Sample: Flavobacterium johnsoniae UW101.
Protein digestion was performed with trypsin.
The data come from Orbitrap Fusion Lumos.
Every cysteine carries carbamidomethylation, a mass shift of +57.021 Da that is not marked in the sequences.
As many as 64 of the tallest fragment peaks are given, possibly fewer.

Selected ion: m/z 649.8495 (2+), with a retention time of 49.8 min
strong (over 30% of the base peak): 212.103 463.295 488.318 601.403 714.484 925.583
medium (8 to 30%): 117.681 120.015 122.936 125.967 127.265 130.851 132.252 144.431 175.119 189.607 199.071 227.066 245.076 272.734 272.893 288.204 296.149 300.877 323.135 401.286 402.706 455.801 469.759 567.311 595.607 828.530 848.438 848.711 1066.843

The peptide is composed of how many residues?
11 residues.

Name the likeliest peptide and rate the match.
EDEPNLLSILR (prob. 0.99)

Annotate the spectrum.
175.119 y1+ | 288.204 y2+ | 401.286 y3+ | 488.318 y4+ | 601.403 y5+ | 714.484 y6+ | 828.530 y7+ | 925.583 y8+ | 463.295 y8++ | 245.076 b2+ | 227.066 b2-H2O+ | 212.103 int PN

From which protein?
Two-component transcriptional regulator, winged helix family (Fjoh_3400, A5FEG3), residues 7 to 17.

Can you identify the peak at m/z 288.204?
Identity of m/z 288.204: y2+ - the last 2 residues (LR), charge 1+.

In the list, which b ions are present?
b2.

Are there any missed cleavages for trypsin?
No.